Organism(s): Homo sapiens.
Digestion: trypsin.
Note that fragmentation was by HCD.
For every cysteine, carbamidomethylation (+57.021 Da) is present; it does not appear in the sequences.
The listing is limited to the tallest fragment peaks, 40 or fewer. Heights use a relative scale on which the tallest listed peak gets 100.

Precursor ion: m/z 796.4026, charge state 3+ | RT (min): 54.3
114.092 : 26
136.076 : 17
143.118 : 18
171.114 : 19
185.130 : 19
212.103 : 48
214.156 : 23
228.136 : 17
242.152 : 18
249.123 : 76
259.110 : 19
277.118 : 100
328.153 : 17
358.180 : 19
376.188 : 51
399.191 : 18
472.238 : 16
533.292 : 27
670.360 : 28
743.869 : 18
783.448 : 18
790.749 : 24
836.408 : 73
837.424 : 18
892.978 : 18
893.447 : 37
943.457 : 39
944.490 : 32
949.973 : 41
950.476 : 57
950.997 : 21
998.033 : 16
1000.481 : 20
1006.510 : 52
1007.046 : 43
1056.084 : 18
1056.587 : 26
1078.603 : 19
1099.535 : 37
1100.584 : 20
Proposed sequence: [+42.0106]-SFVLNLGKDSNNLCLHFNPR [0.90]
Mods: acetylation on the N-terminus
Chemical formula: C105H163N31O31S
Theoretical neutral mass: 2386.1852 Da
Precursor error: +0.3 ppm
Intensity explained: 55%
Bonds covered: 6 of 19
Neutral mass: 2386.186 Da
Peak annotations:
int. LG-28	143.12
int. LG	171.11
int. NP	212.10
int. LN	228.14
a2	249.12
b2-18	259.11
b2	277.12
b3-18	358.18
b3	376.19
y7^2	472.24
y4	533.29
y14^2	836.41
y7	943.46
y16^2	949.97
y16^2 isotope	950.48
y17^2	1006.51